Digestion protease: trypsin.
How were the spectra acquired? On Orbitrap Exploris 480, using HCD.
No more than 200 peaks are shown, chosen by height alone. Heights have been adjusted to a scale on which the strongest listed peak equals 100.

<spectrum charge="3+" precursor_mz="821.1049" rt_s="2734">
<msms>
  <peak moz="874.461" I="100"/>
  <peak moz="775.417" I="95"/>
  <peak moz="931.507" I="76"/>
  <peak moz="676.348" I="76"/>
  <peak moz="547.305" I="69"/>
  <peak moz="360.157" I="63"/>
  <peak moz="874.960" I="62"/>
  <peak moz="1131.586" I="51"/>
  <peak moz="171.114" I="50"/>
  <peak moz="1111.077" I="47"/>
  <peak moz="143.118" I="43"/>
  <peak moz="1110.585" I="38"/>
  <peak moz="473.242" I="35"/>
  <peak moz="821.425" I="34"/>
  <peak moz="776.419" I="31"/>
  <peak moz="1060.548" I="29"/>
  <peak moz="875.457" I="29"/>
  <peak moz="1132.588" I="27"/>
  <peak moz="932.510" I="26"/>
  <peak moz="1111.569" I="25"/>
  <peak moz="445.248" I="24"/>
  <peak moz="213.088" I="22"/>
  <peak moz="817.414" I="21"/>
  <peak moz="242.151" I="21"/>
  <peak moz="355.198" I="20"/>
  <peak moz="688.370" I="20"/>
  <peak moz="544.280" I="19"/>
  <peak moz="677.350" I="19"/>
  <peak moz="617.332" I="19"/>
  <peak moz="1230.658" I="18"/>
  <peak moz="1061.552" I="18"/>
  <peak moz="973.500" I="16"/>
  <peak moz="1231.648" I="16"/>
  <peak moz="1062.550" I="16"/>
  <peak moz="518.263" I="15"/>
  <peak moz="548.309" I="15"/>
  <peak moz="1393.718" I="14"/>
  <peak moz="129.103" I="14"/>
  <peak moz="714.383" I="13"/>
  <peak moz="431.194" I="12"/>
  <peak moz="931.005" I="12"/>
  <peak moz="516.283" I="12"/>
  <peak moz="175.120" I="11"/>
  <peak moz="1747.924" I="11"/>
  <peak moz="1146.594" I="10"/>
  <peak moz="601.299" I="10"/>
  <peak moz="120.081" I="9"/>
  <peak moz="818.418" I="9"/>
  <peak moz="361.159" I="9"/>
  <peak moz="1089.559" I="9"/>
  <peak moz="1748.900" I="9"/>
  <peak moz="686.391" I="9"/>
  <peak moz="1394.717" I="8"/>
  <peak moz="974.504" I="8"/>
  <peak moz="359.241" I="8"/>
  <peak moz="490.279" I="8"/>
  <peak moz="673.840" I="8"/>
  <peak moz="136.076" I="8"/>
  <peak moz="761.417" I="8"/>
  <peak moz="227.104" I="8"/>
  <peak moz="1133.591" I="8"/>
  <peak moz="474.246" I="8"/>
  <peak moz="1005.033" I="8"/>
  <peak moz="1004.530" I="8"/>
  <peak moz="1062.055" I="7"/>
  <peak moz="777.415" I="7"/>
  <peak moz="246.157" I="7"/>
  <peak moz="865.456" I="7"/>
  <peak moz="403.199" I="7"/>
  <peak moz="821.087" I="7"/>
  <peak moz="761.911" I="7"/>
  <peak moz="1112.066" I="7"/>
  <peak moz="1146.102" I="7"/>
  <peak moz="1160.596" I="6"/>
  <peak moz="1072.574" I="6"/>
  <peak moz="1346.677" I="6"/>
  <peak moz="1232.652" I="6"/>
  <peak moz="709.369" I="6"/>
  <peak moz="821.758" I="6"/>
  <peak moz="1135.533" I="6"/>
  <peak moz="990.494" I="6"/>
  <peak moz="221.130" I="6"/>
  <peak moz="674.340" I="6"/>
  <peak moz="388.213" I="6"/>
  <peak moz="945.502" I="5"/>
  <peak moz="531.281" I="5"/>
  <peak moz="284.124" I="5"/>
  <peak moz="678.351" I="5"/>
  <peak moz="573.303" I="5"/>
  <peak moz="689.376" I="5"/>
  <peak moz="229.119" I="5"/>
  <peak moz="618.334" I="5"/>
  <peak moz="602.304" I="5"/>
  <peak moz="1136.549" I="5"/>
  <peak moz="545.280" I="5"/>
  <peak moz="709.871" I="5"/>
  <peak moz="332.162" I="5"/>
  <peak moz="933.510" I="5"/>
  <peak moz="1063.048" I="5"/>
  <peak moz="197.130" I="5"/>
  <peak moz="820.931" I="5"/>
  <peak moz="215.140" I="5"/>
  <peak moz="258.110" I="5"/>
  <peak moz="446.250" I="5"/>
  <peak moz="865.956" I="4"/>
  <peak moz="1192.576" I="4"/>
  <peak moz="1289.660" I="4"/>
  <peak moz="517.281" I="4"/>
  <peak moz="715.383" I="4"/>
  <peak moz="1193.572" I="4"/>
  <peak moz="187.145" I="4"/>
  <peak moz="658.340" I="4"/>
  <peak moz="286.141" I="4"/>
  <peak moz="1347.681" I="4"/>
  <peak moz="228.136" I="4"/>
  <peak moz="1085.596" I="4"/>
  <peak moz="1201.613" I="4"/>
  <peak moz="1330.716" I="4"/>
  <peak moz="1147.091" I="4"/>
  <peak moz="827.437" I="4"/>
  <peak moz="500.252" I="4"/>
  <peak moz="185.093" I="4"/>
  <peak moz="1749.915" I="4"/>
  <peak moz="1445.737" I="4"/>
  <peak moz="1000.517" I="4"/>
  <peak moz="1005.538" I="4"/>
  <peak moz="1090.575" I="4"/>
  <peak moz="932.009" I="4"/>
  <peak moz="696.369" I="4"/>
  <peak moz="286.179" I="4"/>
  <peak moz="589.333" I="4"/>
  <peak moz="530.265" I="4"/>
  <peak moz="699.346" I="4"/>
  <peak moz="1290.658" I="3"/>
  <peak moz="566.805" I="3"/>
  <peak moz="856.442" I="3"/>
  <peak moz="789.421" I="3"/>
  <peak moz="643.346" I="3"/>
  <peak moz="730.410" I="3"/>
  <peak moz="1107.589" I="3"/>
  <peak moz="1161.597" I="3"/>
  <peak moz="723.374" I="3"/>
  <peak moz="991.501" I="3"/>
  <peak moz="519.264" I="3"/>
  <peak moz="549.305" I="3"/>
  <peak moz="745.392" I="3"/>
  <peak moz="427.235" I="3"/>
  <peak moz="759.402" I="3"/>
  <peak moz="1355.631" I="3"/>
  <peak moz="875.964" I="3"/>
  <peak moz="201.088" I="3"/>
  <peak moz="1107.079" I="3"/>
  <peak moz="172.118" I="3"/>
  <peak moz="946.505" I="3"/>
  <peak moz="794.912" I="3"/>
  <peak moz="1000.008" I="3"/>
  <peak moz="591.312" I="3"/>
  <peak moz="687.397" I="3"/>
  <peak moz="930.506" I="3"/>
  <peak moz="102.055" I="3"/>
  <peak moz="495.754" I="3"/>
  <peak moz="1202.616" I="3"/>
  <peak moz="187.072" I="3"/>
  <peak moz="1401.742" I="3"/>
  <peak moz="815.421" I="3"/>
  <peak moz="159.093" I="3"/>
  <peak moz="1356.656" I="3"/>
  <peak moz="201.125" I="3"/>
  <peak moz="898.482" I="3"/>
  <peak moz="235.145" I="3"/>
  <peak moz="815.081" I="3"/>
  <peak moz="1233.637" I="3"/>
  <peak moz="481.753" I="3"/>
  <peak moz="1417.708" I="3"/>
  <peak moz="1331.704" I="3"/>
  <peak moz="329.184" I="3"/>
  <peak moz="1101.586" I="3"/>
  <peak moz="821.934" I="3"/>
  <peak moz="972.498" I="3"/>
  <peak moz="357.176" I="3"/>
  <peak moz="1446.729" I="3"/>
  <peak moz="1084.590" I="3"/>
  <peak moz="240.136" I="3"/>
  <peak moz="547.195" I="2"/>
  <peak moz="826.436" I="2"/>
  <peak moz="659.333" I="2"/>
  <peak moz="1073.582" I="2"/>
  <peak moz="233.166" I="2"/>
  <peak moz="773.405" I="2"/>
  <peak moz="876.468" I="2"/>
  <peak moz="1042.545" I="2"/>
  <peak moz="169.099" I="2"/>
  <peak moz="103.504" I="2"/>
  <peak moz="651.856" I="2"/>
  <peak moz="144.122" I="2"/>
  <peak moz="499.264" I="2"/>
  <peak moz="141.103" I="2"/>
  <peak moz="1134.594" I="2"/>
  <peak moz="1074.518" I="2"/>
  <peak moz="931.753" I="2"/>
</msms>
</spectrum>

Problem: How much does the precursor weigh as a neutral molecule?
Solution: Neutral mass: 2460.293 Da; formula: (m/z − 1.00728) × 3.

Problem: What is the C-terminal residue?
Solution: R, arginine.

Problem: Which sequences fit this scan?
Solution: GIAPDFIPEKYVAEGVVEGMLAR (near certain, 99%)

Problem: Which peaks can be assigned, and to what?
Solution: 874.461 y16^2; 775.417 y7; 931.507 y9; 676.348 y6; 547.305 y5; 360.157 internal PDF; 874.960 y16^2+i; 1131.586 y11; 171.114 b2; 143.118 a2; 1110.585 y20^2; 473.242 internal PDFI; 776.419 y7+i; 1060.548 y10; 875.457 y16^2+2i; 1132.588 y11+i; 932.510 y9+i; 213.088 internal PD; 817.414 y15-17^2; 242.151 b3; 355.198 internal PEK; 688.370 internal PEKYVA; 677.350 y6+i; 617.332 internal PEKYV; 1230.658 y12; 1061.552 y10+i; 1062.550 y10+2i; 518.263 internal PEKY; 548.309 y5+i; 1393.718 y13; 714.383 b7; 431.194 internal APDF; 931.005 y17^2; 175.120 y1; 1747.924 y16; 1146.594 y21^2+i; 601.299 b6; 120.081 immonium F; 361.159 internal PDF+i; 686.391 a7; 1394.717 y13+i; 359.241 y3; 490.279 y4; 136.076 immonium Y; 761.417 y14^2; 227.104 internal PE; 1133.591 y11+2i; 474.246 internal PDFI+i; 1005.033 y18^2+i; 1004.530 y18^2; 246.157 y2; 865.456 y16-18^2; 1146.102 y21^2; 388.213 y7^2; 284.124 internal APD; 678.351 y6+2i; 573.303 a6; 689.376 internal PEKYVA+i; 229.119 internal VE; 618.334 internal PEKYV+i; 602.304 b6+i; 933.510 y9+2i; 258.110 internal AEG; 865.956 y16-18^2+i; 715.383 b7+i; 658.340 y6-18; 286.141 internal EGV; 1330.716 b12; 1147.091 y21^2+2i; 185.093 internal PD-28; 1005.538 y18^2+2i; 696.369 b7-18; 519.264 internal PEKY+i; 875.964 y16^2+3i; 201.088 internal AE; 172.118 b2+i; 687.397 a7+i; 102.055 immonium E; 187.072 internal EG; 1401.742 b13; 201.125 internal VE-28; 1101.586 y20-18^2; 357.176 internal VAEG; 1042.545 y10-18; 169.099 internal AP; 144.122 a2+i; 141.103 internal AP-28; 1134.594 y11+3i

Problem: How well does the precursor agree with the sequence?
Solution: The error is +8.4 ppm relative to the theoretical m/z of 821.0980.

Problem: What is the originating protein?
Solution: uroporphyrinogen-III C-methyltransferase (DVU_0734, Q72E45, Nitratidesulfovibrio vulgaris), residues 352 to 374.